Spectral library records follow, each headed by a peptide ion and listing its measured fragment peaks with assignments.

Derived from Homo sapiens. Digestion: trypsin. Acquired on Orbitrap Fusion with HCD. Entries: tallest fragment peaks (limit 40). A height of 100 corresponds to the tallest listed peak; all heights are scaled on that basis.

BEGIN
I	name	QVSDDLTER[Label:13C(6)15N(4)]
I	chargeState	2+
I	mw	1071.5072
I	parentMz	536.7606
m/z 120.080, intensity 24
m/z 136.075, intensity 9
m/z 143.081, intensity 13
m/z 143.723, intensity 6
m/z 147.112, intensity 7
m/z 157.451, intensity 6
m/z 173.427, intensity 7
m/z 175.118, intensity 18
m/z 182.129, intensity 24
m/z 183.112, intensity 22
m/z 185.126, intensity 12, id y1
m/z 200.139, intensity 19, id a2
m/z 207.062, intensity 7
m/z 207.111, intensity 9
m/z 210.024, intensity 18
m/z 210.123, intensity 9, id b2-18
m/z 232.294, intensity 6
m/z 235.108, intensity 7
m/z 243.290, intensity 6
m/z 251.103, intensity 7
m/z 299.060, intensity 15
m/z 318.094, intensity 7, id int. SDD
m/z 337.613, intensity 8
m/z 355.123, intensity 14
m/z 387.197, intensity 28
m/z 415.036, intensity 10
m/z 415.217, intensity 17, id y3
m/z 487.204, intensity 7
m/z 527.758, intensity 44, id prec-18^2
m/z 528.302, intensity 19, id y4
m/z 543.289, intensity 38
m/z 569.329, intensity 8
m/z 630.322, intensity 23
m/z 641.762, intensity 7
m/z 643.327, intensity 35, id y5
m/z 758.355, intensity 16, id y6
m/z 777.392, intensity 79
m/z 792.321, intensity 7
m/z 845.388, intensity 100, id y7
m/z 1056.969, intensity 8
END
Probability: 99%